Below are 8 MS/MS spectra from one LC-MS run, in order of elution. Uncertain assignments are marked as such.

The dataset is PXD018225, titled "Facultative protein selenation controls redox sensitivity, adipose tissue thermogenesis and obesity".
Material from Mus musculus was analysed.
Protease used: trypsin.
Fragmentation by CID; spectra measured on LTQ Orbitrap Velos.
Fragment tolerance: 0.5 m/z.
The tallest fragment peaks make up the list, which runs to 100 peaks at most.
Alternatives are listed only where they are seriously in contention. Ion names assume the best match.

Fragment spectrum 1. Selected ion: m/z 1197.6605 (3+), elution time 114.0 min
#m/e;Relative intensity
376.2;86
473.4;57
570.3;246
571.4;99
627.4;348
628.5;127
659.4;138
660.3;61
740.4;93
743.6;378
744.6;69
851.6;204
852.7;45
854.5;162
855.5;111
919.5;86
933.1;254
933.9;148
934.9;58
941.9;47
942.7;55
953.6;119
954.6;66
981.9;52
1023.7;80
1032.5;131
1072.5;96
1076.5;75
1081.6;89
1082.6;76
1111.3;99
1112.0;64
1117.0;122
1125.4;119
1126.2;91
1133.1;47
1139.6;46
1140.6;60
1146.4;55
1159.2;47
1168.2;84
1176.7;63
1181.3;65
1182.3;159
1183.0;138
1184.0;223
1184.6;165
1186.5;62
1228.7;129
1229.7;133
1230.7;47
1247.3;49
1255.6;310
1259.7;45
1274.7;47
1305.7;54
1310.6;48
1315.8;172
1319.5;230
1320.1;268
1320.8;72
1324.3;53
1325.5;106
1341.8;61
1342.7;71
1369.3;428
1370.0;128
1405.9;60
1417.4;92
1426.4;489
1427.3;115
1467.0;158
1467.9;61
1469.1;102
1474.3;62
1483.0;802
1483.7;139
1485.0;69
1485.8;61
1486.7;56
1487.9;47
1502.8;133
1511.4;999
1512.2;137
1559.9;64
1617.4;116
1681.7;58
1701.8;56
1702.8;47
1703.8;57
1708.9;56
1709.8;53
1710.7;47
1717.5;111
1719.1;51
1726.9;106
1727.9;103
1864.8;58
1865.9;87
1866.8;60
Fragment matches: no assignments
Proposed peptide: no confident match

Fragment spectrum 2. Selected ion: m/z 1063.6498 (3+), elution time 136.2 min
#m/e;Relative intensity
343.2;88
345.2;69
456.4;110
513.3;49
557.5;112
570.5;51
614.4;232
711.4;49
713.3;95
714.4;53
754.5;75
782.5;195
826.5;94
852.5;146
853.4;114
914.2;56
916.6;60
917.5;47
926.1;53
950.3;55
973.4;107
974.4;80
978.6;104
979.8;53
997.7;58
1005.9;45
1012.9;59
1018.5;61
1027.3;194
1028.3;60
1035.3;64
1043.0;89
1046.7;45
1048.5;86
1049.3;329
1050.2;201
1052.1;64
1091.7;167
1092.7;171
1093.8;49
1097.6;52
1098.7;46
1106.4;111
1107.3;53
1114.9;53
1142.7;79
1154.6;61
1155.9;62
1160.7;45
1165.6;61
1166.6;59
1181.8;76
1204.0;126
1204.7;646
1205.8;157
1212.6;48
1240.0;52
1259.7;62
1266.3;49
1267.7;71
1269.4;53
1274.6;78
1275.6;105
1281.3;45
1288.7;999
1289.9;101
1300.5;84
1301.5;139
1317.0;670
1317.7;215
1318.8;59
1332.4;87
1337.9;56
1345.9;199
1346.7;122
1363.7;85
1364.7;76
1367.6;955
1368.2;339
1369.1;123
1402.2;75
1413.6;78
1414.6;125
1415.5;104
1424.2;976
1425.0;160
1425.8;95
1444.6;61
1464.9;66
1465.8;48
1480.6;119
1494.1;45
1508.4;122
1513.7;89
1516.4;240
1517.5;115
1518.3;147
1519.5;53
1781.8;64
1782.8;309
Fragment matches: b1 at 343.2, b2 at 456.4, b3 at 557.5, b4 at 614.4, b5 at 711.4, b6 at 782.5, y7-NH3 at 826.5, b8 at 978.6, b8 13C at 979.8, y9 at 997.7, b18²⁺ at 1012.9, y20²⁺ at 1049.3, b9 at 1091.7, y21²⁺ at 1106.4, y22²⁺ at 1155.9, y11 at 1165.6, y23²⁺ at 1204.7, y24²⁺ at 1240.0, y25²⁺ at 1288.7, y26²⁺ at 1317.0, y13 at 1363.7, y13 13C at 1364.7, y27²⁺ at 1367.6, y28²⁺ at 1424.2, y14 at 1464.9, y14 13C at 1465.8, b28²⁺ at 1508.4
Proposed peptide: [TMT6plex]-IITGPAPVLPPAALR[Dimethyl]TPTPAGPTIMPLIR (85%)
Molecular formula: C146[13C]4H255N36[15N]O36S; Intensity explained: 49%

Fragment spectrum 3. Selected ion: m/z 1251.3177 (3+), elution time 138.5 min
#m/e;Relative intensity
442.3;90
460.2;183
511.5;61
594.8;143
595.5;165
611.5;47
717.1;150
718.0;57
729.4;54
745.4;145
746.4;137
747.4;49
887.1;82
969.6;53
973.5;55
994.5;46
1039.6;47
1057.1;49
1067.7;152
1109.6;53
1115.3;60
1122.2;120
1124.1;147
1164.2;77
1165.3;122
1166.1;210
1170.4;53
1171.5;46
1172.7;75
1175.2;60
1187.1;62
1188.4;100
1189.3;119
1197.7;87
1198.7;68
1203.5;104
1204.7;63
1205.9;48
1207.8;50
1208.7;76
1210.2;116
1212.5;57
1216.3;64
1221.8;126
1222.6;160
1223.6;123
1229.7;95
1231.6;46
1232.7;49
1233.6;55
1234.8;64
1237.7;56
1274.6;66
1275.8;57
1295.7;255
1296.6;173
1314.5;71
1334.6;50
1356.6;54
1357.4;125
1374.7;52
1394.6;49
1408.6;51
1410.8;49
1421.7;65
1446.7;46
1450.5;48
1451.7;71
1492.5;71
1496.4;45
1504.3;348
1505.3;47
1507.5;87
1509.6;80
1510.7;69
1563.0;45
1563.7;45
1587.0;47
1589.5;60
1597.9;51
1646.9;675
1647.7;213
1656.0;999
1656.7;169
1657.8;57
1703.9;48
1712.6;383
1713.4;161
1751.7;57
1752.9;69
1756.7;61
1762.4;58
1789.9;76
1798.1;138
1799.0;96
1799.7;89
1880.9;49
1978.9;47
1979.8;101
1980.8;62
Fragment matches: b2 or y4-H2O at 442.3, y4 at 460.2, a3 at 511.5, y11²⁺ at 594.8, y13²⁺ at 717.1, y7 at 745.4, y16²⁺ at 887.1, y19²⁺ at 1057.1, y21²⁺ at 1166.1, y11 at 1188.4, b9 at 1203.5, b10 at 1274.6, b10 13C at 1275.8, y24²⁺ at 1356.6, b11 at 1421.7, b24²⁺ at 1446.7, b25²⁺ at 1504.3, y27²⁺ at 1507.5, b27²⁺ at 1589.5, b28²⁺ at 1646.9, y30²⁺ at 1656.0, y31²⁺ at 1712.6, b14 at 1752.9, b15 at 1880.9, b16 at 1979.8, b16 13C at 1980.8
Proposed peptide: [TMT6plex]-VLPAQ[Deamidated]ATEYAFAFIQVPQDEDARTDAVDSVVR (60%)

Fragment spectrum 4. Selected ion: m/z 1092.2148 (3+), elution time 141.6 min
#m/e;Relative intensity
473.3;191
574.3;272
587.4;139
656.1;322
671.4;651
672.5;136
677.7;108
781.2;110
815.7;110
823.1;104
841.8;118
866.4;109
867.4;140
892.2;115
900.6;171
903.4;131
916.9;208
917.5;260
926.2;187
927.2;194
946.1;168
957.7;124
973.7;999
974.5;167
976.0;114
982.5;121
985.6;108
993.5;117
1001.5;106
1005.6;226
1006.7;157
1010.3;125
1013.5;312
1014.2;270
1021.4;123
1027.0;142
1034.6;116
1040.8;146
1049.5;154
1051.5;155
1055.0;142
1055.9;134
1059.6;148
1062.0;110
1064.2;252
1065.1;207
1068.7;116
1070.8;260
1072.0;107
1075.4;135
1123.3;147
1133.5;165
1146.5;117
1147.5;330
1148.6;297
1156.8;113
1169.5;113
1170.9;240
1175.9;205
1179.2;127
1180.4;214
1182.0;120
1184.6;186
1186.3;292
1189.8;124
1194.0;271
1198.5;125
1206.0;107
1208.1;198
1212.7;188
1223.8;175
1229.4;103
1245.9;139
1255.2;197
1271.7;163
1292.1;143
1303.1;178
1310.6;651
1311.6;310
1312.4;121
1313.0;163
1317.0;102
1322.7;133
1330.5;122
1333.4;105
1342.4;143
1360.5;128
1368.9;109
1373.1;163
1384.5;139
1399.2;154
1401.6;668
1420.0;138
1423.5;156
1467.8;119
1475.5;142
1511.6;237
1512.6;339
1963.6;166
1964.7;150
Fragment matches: y2 at 473.3, y8²⁺ at 574.3, y3 at 587.4, y9²⁺ at 656.1, y6 at 903.4, b15²⁺ at 926.2, b16-H2O²⁺ at 973.7, b16²⁺ or a7 at 982.5, b7-NH3 at 993.5, b7 at 1010.3, b17²⁺ at 1064.2, y8 at 1147.5, y8 13C at 1148.6, b19²⁺ at 1186.3, y19²⁺ at 1189.8, b9 at 1212.7, y20²⁺ at 1255.2, y9 at 1310.6, y9 13C at 1311.6, b11 at 1384.5, b23²⁺ at 1401.6
Proposed peptide: [TMT6plex]-SLSTFMNAMTASDYTIYPFSTQNPK[TMT6plex] as its M+1 isotope (65%) or [TMT6plex]-SLSTFMNAMTASDYTIYPFSTQ[Deamidated]NPK[TMT6plex] (20%)

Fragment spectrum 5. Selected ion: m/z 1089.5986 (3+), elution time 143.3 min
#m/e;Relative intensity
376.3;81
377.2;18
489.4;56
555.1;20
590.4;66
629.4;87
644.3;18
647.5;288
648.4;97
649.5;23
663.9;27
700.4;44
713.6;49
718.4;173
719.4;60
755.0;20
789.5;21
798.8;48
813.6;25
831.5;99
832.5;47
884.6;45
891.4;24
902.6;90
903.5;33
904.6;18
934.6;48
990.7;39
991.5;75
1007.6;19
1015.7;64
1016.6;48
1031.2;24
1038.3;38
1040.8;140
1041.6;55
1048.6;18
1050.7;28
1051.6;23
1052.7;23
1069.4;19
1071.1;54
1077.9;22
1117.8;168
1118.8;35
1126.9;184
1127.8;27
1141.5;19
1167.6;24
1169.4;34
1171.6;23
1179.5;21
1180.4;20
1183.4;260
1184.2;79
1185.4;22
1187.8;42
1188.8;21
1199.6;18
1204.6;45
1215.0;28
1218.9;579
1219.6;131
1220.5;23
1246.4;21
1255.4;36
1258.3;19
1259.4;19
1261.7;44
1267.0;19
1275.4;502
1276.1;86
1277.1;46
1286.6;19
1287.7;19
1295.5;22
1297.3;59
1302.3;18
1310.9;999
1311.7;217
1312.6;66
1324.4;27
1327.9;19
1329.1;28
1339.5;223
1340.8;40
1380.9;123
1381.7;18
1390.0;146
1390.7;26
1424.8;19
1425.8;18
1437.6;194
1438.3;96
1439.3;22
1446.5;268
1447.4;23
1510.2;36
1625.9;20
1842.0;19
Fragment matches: y1 at 376.3, y1 13C at 377.2, y2 at 489.4, y3 at 590.4, y4-H2O at 629.4, b4 at 644.3, y4 at 647.5, y4 13C at 648.4, b10²⁺ at 663.9, y5 at 718.4, y5 13C at 719.4, y6 at 831.5, y6 13C at 832.5, y7-H2O at 884.6, y7 at 902.6, y7 13C at 903.5, b15²⁺ at 934.6, y8 at 1015.7, y8 13C at 1016.6, b17²⁺ at 1040.8, b19-H2O²⁺ at 1117.8, b19²⁺ at 1126.9, b9 at 1179.5, b20²⁺ at 1183.4, y10 at 1187.8, y10 13C at 1188.8, b21²⁺ at 1218.9, b22²⁺ at 1275.4, b23²⁺ at 1310.9, b24²⁺ at 1339.5, b25-H2O²⁺ at 1380.9, b25²⁺ at 1390.0, b26-H2O²⁺ or b26-NH3²⁺ at 1437.6, b26²⁺ at 1446.5
Proposed peptide: [TMT6plex]-NDANPETHAFVTS[Formyl]PEIVTALAIAGTLK[TMT6plex] (60%) or [TMT6plex]-NDANPETHAFVT[Formyl]SPEIVTALAIAGTLK[TMT6plex] (30%)

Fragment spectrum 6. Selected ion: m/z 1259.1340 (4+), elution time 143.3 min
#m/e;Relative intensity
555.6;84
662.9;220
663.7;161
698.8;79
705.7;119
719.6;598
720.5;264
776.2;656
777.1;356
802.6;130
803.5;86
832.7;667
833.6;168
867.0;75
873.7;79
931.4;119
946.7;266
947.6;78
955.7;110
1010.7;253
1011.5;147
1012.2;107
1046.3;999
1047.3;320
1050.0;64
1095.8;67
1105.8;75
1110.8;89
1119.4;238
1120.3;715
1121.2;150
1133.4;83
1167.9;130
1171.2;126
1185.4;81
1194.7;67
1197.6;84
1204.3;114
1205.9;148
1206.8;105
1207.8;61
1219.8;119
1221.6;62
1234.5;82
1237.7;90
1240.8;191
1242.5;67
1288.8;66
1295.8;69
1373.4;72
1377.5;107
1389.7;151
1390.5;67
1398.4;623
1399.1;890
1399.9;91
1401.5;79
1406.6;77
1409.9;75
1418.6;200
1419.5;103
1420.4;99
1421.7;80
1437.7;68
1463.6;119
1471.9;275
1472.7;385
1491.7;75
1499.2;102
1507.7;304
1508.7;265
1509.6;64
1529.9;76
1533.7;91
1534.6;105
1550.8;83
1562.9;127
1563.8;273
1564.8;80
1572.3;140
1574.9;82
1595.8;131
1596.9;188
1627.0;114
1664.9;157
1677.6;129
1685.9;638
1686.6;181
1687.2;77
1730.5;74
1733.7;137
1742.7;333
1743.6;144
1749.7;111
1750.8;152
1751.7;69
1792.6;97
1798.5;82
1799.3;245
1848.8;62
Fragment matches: b6²⁺ at 555.6, b8²⁺ at 662.9, b9²⁺ at 719.6, b10²⁺ at 776.2, b3 at 802.6, b3 13C at 803.5, b11²⁺ at 832.7, b12²⁺ at 946.7, b13²⁺ at 1010.7, b14²⁺ at 1046.3, y9 at 1133.4, b27³⁺ at 1205.9, y10 at 1234.5, b19²⁺ at 1288.8, y24²⁺ at 1398.4, y12-H2O at 1401.5, a9 at 1409.9, b9 at 1437.7, y26²⁺ at 1507.7, y13 at 1534.6, b10 at 1550.8, y28²⁺ at 1685.9, y29²⁺ at 1742.7, y15 or b26²⁺ at 1750.8
Proposed peptide: [TMT6plex]-NTK[TMT6plex]PPLSQLLIC[Nethylmaleimide]QAFPAVAQC[Nethylmaleimide]TLHTDDNATMQN[Deamidated]GGEC[Nethylmaleimide]LR (60%) or [TMT6plex]-NTK[TMT6plex]PPLSQLLIC[Nethylmaleimide]QAFPAVAQC[Nethylmaleimide]TLHTDDNATMQ[Deamidated]NGGEC[Nethylmaleimide]LR (20%) or [TMT6plex]-NTK[TMT6plex]PPLSQLLIC[Nethylmaleimide]QAFPAVAQC[Nethylmaleimide]TLHTDDNATMQNGGEC[Nethylmaleimide]LR as its M+1 isotope (15%)

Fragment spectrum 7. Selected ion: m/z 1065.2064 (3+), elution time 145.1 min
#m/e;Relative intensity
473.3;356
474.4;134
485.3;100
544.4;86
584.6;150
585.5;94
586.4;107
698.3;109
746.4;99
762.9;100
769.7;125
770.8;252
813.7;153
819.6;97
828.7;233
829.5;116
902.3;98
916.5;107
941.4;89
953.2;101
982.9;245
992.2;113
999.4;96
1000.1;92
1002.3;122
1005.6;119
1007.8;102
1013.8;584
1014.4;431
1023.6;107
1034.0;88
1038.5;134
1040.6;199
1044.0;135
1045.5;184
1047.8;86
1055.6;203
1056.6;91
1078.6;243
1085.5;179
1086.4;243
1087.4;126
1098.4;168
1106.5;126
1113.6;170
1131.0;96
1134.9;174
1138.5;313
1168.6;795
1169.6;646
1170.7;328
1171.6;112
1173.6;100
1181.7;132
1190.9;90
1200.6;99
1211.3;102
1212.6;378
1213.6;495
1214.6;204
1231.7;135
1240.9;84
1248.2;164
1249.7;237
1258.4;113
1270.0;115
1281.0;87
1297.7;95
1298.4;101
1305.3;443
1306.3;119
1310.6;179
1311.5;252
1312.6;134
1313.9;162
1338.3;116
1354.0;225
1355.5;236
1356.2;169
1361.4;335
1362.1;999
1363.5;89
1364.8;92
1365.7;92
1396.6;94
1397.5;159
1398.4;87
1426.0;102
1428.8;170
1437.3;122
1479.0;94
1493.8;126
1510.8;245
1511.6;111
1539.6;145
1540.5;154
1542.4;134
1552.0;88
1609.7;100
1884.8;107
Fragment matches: y3 at 485.3, y5-NH3 at 698.3, b14²⁺ at 828.7, y16²⁺ at 1013.8, b9 at 1055.6, b9 13C at 1056.6, y9 at 1085.5, b10 at 1168.6, b10 13C at 1169.6, y10 at 1213.6, y10 13C at 1214.6, b22²⁺ at 1305.3, y11 at 1310.6, b23²⁺ at 1355.5, b12 at 1364.8, b12 13C at 1365.7
Proposed peptide: [TMT6plex]-LDIGLAAGDIPVQYC[Nethylmaleimide]PQPTN[Deamidated]GMVYFR (65%)

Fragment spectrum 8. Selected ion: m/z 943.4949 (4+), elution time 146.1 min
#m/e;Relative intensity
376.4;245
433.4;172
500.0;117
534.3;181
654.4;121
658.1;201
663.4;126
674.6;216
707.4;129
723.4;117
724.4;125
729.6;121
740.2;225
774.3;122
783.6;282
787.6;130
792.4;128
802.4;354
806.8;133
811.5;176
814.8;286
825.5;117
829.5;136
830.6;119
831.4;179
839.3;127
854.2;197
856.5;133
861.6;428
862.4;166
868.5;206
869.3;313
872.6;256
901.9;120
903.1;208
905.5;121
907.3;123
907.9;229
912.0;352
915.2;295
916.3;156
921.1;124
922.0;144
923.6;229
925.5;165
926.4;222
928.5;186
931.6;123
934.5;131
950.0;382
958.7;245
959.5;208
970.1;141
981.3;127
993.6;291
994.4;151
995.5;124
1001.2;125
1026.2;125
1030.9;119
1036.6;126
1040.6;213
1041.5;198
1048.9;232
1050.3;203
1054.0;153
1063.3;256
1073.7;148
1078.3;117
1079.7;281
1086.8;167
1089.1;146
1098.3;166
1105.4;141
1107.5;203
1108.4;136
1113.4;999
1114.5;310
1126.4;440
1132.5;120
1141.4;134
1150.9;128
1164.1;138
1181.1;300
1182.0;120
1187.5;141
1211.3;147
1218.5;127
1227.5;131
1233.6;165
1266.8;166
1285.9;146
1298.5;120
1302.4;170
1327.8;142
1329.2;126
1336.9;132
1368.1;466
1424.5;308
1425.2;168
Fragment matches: y1 at 376.4, y2 at 433.4, y3 at 534.3, y4 at 663.4, b5 at 729.6, y5 at 792.4, y6 at 923.6, y7 at 1036.6, y14²⁺ at 1063.3, b11 at 1233.6, b20²⁺ at 1266.8, b21²⁺ at 1302.4, b22²⁺ at 1368.1, b23²⁺ at 1424.5
Proposed peptide: [TMT6plex]-SLVEASSSGVSVLSLC[Nethylmaleimide]EK[TMT6plex]GDAMIMEETGK[TMT6plex] as its M+1 isotope (99%)
Molecular formula: C152[13C]12H276N35[15N]3O55S3; Intensity explained: 15%